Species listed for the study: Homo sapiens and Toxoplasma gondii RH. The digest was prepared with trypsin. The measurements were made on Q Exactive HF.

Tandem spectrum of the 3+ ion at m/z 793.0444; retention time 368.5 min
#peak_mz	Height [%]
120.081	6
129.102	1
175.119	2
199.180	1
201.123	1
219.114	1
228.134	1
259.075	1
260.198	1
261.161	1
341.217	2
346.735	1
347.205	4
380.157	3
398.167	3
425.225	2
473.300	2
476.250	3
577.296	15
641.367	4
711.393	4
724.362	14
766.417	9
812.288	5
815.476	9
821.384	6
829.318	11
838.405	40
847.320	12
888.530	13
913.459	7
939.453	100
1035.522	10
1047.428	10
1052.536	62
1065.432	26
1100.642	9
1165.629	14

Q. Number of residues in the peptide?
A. Peptide length = 22 residues.

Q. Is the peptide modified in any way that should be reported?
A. Modifications to report: none.

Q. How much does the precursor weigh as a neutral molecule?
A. It is 2376.111 Da, since (m/z − 1.00728) × 3 gives that value.

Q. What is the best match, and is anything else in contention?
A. EGAGTMNDAFAFLLTNFTEATR
Posterior probability: 99%
Next best: -

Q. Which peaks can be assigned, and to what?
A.
* 120.081 = imm(F)
* 175.119 = y1
* 219.114 = internal AF
* 261.161 = internal FL
* 347.205 = y3
* 398.167 = b5-H2O
* 476.250 = y4
* 577.296 = y5
* 724.362 = y6
* 821.384 = y7-NH3
* 829.318 = b9-H2O
* 838.405 = y7
* 847.320 = b9
* 939.453 = y8
* 1035.522 = y9-NH3
* 1047.428 = b11-H2O
* 1052.536 = y9
* 1065.432 = b11
* 1165.629 = y10

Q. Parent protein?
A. Vacuolar protein sorting-associated protein 35 (BN1205_102760, B6KFQ5, Toxoplasma gondii), residues 166 to 187.

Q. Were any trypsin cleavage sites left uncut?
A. The peptide contains none.

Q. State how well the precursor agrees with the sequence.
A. Calculated m/z: 793.0425; error: +2.4 ppm.